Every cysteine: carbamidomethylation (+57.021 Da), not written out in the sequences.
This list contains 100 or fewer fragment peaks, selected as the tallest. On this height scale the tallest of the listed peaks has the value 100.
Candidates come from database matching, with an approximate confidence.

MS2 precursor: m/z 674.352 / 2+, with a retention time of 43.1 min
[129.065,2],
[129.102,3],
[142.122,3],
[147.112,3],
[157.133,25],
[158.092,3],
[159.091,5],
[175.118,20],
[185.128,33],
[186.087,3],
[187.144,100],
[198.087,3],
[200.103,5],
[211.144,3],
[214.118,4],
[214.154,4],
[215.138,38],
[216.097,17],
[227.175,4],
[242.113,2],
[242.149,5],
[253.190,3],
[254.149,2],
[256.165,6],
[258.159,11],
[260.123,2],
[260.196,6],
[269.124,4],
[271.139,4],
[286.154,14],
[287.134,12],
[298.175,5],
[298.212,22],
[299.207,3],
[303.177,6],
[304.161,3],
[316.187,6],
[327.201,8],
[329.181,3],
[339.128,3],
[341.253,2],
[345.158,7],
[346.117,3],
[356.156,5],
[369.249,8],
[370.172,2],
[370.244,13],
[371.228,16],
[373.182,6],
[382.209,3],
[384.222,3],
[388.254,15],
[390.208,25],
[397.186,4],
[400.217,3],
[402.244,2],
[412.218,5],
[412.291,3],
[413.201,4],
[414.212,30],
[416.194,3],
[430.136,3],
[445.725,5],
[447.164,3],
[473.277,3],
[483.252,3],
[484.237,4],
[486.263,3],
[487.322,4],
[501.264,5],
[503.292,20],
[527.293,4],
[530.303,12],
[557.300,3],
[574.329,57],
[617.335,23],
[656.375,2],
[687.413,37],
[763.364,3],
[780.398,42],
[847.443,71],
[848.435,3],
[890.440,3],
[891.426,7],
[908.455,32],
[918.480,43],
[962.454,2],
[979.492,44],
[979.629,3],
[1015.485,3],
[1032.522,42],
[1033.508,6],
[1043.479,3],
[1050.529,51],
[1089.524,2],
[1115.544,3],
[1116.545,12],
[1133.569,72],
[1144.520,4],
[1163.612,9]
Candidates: {"TLTNACIALSQR": 0.90}
PTMs: only the fixed ones
Molecular formula: C55H98N18O19S
Theoretical neutral mass: 1346.6976 Da
Intensity explained: 60%
Source protein: Leukotriene A-4 hydrolase (LTA4H, P09960)
Annotation:
mz,ion
157.13,IA-CO internal
158.09,y1-NH3
175.12,y1
185.13,IA internal
186.09,NA internal
187.14,a2
198.09,TN-H2O internal
215.14,b2
216.10,TN internal
269.12,TNA-H2O internal
287.13,TNA internal
298.18,b3-H2O
298.21,IAL internal
303.18,y2
316.19,b3
329.18,LTN internal
345.16,ACI internal
346.12,NAC internal
373.18,y3-NH3
390.21,y3
400.22,LTNA internal
412.22,b4-H2O
413.20,b4-NH3
416.19,ACIA internal
447.16,TNAC internal
483.25,b5-H2O
484.24,b5-NH3
486.26,y4-NH3
501.26,b5
503.29,y4
557.30,y5-NH3
574.33,y5
687.41,y6
847.44,y7
918.48,y8
1032.52,y9
1116.55,y10-NH3
1133.57,y10

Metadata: Sample origin: Homo sapiens. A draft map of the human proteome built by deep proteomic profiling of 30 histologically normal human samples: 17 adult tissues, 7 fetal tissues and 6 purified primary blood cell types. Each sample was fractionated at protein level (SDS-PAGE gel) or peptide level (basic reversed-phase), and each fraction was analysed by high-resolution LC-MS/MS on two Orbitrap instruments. Conditions of this sample: clinical group: histologically normal; time: adult; material: B cells; extract: basic reversed-phase peptide fractionation; method: basic reversed-phase fractionation, LTQ Orbitrap Elite; fraction: 12. Fragmentation used: HCD.